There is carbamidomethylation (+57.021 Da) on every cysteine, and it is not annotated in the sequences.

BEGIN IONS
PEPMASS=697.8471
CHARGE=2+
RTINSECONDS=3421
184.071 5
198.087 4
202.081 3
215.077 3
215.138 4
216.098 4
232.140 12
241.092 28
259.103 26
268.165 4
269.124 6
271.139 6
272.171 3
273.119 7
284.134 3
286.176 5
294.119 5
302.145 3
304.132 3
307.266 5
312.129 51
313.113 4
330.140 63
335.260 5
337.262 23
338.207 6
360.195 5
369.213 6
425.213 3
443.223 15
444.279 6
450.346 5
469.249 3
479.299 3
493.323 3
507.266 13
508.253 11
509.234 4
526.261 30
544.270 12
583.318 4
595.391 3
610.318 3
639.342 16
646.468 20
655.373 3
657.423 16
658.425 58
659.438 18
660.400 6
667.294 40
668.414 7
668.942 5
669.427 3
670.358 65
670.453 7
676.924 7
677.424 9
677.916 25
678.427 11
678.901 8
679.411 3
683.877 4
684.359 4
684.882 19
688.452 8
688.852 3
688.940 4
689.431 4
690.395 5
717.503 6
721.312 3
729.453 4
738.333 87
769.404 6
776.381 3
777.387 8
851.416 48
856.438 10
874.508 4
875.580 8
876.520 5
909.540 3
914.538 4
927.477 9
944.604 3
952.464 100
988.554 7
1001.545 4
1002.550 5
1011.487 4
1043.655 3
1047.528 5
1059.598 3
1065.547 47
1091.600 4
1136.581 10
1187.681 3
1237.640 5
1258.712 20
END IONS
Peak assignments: 215.138 is LT internal | 232.140 is y2 | 241.092 is b2-H2O | 259.103 is b2 | 268.165 is TAL-H2O internal | 286.176 is TAL internal | 302.145 is a3 | 312.129 is b3-H2O | 313.113 is b3-NH3 | 330.140 is b3 | 360.195 is y3 | 425.213 is b4-H2O | 443.223 is b4 | 507.266 is y4 | 526.261 is b5-H2O | 544.270 is b5 | 610.318 is y11-H2O^2+ | 639.342 is b6-H2O | 667.294 is y5 | 721.312 is y6-NH3 | 738.333 is y6 | 851.416 is y7 | 952.464 is y8 | 1047.528 is y9-H2O | 1065.547 is y9 | 1136.581 is y10 | 1237.640 is y11
Peptide: (carb)-NTALTLACFQGR, probability 99%
Elemental formula: C58H95N19O19S; Calculated monoisotopic mass: 1393.6772 Da; Mass error: +1.7 ppm; Matched intensity: 52%; Cleavages seen: 10 of 11; Stretches of unproven order: G11-R12

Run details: The sample was prepared from Homo sapiens. Conditions of this sample: strain: BT-474; material: cultured breast cancer cells; extract: full proteome, hydrophilic strong anion exchange fractionation; fraction: 1. Digest: trypsin. Dissociation method: HCD.